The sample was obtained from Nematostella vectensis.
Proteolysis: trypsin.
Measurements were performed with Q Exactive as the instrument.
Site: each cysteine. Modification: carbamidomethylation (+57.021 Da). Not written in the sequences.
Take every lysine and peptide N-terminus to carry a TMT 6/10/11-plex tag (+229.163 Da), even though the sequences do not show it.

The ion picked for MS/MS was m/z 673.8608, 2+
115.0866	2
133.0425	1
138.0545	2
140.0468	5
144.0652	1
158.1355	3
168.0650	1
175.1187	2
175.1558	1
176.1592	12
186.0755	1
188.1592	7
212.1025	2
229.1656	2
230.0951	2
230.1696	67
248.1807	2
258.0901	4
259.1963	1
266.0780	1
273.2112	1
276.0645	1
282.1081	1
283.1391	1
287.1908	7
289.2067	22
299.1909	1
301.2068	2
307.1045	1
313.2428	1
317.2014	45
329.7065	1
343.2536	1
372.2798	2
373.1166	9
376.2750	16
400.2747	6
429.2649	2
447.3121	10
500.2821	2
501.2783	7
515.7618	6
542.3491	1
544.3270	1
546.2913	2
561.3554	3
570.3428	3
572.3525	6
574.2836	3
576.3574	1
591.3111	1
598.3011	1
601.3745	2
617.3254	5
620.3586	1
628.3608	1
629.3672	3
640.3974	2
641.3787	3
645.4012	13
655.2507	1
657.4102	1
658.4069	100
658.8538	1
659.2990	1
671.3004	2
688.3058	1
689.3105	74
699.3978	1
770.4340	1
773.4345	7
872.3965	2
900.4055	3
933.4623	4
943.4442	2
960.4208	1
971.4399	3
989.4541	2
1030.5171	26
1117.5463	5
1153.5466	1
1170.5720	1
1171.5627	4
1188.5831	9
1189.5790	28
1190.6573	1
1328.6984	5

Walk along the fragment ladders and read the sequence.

The precursor has m/z 673.8608 and charge 2+, which gives a neutral mass of 1345.707 Da.

In the y series, reading runs from the C-terminus and begins at water plus a proton (19.018):
y1 376.2750: +357.2572 = K(+229.16)
y2 447.3121: +71.0371 = A
y3 561.3554: +114.0433 = N
y4 658.4069: +97.0515 = P
y5 773.4345: +115.0276 = D
y6 933.4623: +160.0278 = C(+57.02)
y7 1030.5171: +97.0548 = P
Spacing between the final y ion and MH+: 316.20 = S with the terminal +229.16

Take a proton (1.007) as the start and read the b series from the N-terminus:
b1 317.2014: +316.1941 = S with the terminal +229.16
b3 574.2836: +257.0822 = a gap consistent with C(+57.02) + P, or E + Q
b4 689.3105: +115.0269 = D
b6 900.4055: +211.0950 = a gap consistent with N + P
b7 971.4399: +71.0344 = A
MH+ - H2O - last b ion: 357.26 = K(+229.16)

Peptide: SPCDPNAK | calculated mass: 1345.707 Da.

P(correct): 0.99
Peak assignments:
mz,ion
133.0425,C(cam) immonium
212.1025,internal PN
230.0951,internal PC-28
230.1696,intact tag
258.0901,internal PC
276.0645,internal CD
283.1391,internal PNA
289.2067,a1
317.2014,b1
329.7065,y4(2+)
373.1166,internal PCD
376.2750,y1
447.3121,y2
515.7618,y7(2+)
544.3270,y3-17
546.2913,a3
561.3554,y3
574.2836,b3
640.3974,y4-18
641.3787,y4-17
655.2507,internal PCDPNA
658.4069,y4
671.3004,b4-18
689.3105,b4
773.4345,y5
900.4055,b6
933.4623,y6
943.4442,a7
971.4399,b7
1030.5171,y7